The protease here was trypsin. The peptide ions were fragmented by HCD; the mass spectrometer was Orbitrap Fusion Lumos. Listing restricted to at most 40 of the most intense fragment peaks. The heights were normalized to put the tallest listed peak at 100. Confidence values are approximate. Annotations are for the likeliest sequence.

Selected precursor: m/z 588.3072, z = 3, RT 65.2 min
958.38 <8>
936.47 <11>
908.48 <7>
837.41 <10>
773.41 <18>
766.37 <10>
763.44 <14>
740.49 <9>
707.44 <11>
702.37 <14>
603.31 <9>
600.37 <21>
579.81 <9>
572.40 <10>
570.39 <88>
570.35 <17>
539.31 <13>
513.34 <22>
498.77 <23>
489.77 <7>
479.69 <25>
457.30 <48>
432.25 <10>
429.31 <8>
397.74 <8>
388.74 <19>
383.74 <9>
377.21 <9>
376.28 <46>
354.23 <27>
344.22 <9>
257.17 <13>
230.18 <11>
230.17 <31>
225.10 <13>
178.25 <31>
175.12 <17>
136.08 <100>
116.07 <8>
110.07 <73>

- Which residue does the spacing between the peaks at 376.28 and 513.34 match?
  The interval measures 137.06 and matches histidine (H), residue mass 137.06.

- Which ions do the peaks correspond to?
  110.07: imm. H; 136.08: imm. Y; 230.17: tag ion; 257.17: y2++; 376.28: y1+; 377.21: b1+; 513.34: y2+; 539.31: b3-CH4SO+; 600.37: y3+; 603.31: b3+; 702.37: b4-CH4SO+; 763.44: y4+; 766.37: b4+; 773.41: b5-CH4SO+; 837.41: b5+; 936.47: b6-CH4SO+

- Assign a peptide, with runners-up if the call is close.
  [+229.1629]-M[+15.9949]PEYAYYSHK[+229.1629] (very high)

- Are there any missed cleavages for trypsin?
  It has none.

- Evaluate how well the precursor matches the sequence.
  By calculation the m/z is 588.3007, which means an error of +11.1 ppm.